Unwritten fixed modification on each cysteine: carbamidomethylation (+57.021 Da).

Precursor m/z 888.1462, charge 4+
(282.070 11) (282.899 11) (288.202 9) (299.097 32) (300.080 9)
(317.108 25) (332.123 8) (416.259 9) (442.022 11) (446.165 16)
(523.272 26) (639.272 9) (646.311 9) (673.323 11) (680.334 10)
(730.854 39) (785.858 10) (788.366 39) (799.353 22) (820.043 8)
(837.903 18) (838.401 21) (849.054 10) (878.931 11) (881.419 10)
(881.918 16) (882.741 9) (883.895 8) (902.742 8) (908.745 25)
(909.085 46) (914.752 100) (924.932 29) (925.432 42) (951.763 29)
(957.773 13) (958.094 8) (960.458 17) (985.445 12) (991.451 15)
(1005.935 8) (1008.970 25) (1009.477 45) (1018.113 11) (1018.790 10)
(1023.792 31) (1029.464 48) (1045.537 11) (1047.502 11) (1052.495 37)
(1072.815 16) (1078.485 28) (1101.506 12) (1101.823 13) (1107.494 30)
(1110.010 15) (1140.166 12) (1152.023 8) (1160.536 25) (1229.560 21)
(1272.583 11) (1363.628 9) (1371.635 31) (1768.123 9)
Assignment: NDSFNTEPTSHTDSPASSVDTAAGDNRETEIQR
Certainty: 0.99
Mods: none
Formula: C142H221N45O62
Calculated monoisotopic mass: 3548.5524 Da
Share of listed intensity explained: 66%
Cleavages seen: 20 of 32
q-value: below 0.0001
Protein match: Rho GTPase activating protein 45 (ARHGAP45, A0A671U2R3)
Species: Sparus aurata
Fragment annotation: {"y3": 416.259, "y8": 1045.537, "y8^2+": 523.272, "y12^2+": 680.334, "y13^2+": 730.854, "y14^2+": 788.366, "y15^2+": 837.903, "y16^2+": 881.419, "y17^2+": 924.932, "y18^2+": 960.458, "y19^2+": 1008.970, "y20^2+": 1052.495, "y21^2+": 1110.010, "y22^2+": 1160.536, "y24^2+": 1272.583, "y26^2+": 1371.635, "y26^3+": 914.752, "y27^3+": 957.773, "y28^3+": 991.451, "y29^3+": 1029.464, "y30^3+": 1078.485, "y31^3+": 1107.494, "b3": 317.108, "y21-17^2+": 1101.506, "y22-17^2+": 1152.023, "b3-18": 299.097, "b3-17": 300.080, "b4-18": 446.165, "precursor-17^4+": 883.895, "int. PTSHTD": 639.272, "y15^2+ isotope": 838.401, "y16^2+ isotope": 881.918, "y17^2+ isotope": 925.432, "y19^2+ isotope": 1009.477}

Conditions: Taxon: Sparus aurata. Sample details: material: skin mucus; treatment: hypoxia. The digesting enzyme was trypsin. Source instrument: Q Exactive.